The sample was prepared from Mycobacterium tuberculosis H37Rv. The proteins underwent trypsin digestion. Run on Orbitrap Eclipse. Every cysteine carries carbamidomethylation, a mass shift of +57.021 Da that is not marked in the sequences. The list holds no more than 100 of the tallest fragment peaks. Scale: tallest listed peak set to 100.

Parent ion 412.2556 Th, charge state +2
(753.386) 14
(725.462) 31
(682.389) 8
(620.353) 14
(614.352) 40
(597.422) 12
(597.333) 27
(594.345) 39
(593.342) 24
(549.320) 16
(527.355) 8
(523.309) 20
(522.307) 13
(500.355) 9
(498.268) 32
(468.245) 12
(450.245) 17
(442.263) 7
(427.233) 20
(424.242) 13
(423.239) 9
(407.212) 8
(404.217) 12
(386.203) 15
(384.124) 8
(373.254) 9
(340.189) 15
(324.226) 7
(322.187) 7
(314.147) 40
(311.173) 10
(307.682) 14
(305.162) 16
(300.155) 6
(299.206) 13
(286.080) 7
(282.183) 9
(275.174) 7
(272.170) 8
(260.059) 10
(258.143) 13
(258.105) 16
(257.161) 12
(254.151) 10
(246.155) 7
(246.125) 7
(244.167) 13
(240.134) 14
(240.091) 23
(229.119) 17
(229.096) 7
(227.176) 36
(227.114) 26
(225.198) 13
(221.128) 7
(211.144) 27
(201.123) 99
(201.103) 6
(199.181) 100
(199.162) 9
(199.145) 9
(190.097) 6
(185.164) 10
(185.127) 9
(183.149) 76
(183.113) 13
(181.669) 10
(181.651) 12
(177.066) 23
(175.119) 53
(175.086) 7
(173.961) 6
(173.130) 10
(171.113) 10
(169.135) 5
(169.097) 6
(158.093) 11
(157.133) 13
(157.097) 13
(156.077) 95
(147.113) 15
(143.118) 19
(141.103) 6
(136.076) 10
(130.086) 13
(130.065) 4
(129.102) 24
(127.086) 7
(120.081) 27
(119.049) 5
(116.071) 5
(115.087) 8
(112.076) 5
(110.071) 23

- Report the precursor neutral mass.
  822.497 Da, the result of (m/z minus 1.00728) times 2.

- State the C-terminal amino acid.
  Histidine (H)

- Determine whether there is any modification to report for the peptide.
  No, nothing to report.

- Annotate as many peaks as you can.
  y1 +H 156.077, y2 +A 227.114, y3 +S 314.147, y4 +I 427.233, y5 +A 498.268, y6 +V 597.333, b2 +LL 227.176, a2 199.181, imm. H 110.071

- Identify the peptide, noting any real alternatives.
  1) LLVAISAH (99%)